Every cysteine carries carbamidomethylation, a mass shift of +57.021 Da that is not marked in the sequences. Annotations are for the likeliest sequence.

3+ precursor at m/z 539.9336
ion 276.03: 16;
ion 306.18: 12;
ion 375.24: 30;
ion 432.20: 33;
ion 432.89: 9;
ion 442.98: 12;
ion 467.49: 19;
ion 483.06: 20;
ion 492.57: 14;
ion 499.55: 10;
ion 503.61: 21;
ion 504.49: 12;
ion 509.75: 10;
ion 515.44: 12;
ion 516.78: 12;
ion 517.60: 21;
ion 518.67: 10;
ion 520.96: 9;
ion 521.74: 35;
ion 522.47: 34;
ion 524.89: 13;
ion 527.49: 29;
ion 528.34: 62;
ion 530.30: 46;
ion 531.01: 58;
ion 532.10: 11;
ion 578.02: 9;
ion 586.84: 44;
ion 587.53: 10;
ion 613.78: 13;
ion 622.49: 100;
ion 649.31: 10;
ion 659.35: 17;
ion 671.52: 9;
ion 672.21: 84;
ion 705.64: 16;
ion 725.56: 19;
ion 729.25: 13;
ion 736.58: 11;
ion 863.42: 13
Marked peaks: 725.56 [y7]; 586.84 [y11²⁺]; 622.49 [y12²⁺ +A]; 672.21 [y13²⁺ +V]; 276.03 [b2 +CD]; 375.24 [b3 +V]; 659.35 [b6 +AVN]
Suggested sequence: CDVAVNYAGGLHHAK(+6.02) (99%)
Modifications: a heavy SILAC label on K15 | Calculated monoisotopic mass: 1616.7825 Da | Bonds covered: 5 of 14 | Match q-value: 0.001 | Taxon: Saccharomyces cerevisiae

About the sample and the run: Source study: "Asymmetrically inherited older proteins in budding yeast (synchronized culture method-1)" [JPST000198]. The origin of the sample is Saccharomyces cerevisiae. The study looks for older proteins that are asymmetrically kept by budding yeast mother cells during division. Cells were synchronized in G1 with alpha-factor mating pheromone, then grown through one cycle while newly made proteins were labelled with a stable isotope amino acid. Mother and daughter cells were then separated and analysed in three datasets, each split into fractions. The digesting enzyme was trypsin. Source instrument: LTQ Orbitrap. Low-resolution MS/MS; allow 0.5 m/z on fragment masses.